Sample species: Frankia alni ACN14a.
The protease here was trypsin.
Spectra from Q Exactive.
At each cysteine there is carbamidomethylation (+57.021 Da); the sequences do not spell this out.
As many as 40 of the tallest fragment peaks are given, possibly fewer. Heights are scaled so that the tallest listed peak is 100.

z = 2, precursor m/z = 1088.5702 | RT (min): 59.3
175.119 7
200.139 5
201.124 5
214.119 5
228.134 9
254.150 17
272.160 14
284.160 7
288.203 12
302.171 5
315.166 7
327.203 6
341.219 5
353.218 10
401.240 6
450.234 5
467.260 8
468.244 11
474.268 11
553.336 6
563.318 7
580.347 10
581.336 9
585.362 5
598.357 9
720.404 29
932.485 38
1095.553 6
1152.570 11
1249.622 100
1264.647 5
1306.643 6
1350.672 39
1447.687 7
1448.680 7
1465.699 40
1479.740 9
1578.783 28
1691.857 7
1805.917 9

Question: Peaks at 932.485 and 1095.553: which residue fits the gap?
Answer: It works out to 163.068, which fits tyrosine (Y) (residue mass 163.063).

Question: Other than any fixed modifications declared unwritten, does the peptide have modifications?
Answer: Negative.

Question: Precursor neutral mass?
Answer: A neutral mass of 2175.126 Da follows from (m/z − 1.00728) × 2.

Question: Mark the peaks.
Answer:
y1 175.119
internal NL-CO 200.139
internal TV 201.124
internal VN 214.119
internal NL 228.134
b3-H2O 254.150
b3 272.160
y2 288.203
internal TVN 315.166
internal VNL 327.203
internal NLL 341.219
b4-H2O 353.218
b5-H2O 467.260
b5-NH3 468.244
y4 474.268
b6-H2O 580.347
b6-NH3 581.336
b6 598.357
y6 720.404
y8 932.485
y9 1095.553
y10 1152.570
y11 1249.622
y12 1350.672
y13-H2O 1447.687
y13-NH3 1448.680
y13 1465.699
y14 1578.783
y15 1691.857
y16 1805.917

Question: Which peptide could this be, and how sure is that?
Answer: GLTVNLLDTPGYPDFVGELR
Chance of being right: 99%

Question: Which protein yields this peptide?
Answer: Elongation factor G (FRAAL2131, Q0RNV6), residues 61 to 80.

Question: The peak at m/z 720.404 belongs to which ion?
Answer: The identity of the m/z 720.404 peak is y6: the last 6 residues (FVGELR), charge 1+.

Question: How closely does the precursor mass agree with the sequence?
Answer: Computed m/z 1088.5679, giving +2.1 ppm error.

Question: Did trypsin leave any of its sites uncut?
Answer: Zero missed sites.